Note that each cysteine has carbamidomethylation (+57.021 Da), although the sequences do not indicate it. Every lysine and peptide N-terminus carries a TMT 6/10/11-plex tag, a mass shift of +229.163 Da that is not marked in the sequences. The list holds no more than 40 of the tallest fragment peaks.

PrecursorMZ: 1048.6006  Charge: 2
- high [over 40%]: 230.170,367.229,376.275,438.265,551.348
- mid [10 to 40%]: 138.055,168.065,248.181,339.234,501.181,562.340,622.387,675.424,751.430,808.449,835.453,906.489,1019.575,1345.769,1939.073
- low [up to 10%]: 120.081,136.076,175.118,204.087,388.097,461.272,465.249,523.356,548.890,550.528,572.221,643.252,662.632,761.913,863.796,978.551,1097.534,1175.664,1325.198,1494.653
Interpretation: HALAEGLGVIACIGEK (prob. 99%)
Molecular formula: C87[13C]8H160N22[15N]2O26S | Monoisotopic mass: 2095.1865 Da | Precursor mass error: +0.1 ppm | Explained intensity: 72% | From protein: Triosephosphate isomerase (TPI1, P60174) | Position in protein: 116-131 | Precursor neutral mass: 2095.187 Da | Specificity: one end was not made by the enzyme
Assignments:
* 230.170 = intact tag
* 339.234 = a1
* 367.229 = b1
* 376.275 = y1
* 438.265 = b2
* 523.356 = a3
* 551.348 = b3
* 562.340 = y3
* 622.387 = b4
* 675.424 = y4
* 751.430 = b5
* 808.449 = b6
* 835.453 = y5
* 906.489 = y6
* 978.551 = b8
* 1019.575 = y7
* 1175.664 = y9
* 1345.769 = y11

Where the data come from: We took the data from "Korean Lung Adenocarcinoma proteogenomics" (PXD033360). The biological source of the sample is Homo sapiens. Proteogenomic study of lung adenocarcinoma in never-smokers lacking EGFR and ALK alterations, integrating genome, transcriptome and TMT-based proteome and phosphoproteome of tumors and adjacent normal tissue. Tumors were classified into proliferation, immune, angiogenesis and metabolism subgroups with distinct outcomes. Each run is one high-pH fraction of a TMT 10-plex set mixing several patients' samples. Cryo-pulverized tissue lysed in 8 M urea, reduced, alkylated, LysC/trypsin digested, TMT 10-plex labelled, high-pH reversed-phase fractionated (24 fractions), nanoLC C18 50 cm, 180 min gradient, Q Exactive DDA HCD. The sample: material: lung tissue; clinical group: never-smoker lung adenocarcinoma without EGFR or ALK alteration; extract: tryptic peptides, high-pH reversed-phase fraction, global proteome; fraction: 13. Digestion enzyme: trypsin. Spectra from Q Exactive, fragmentation method HCD.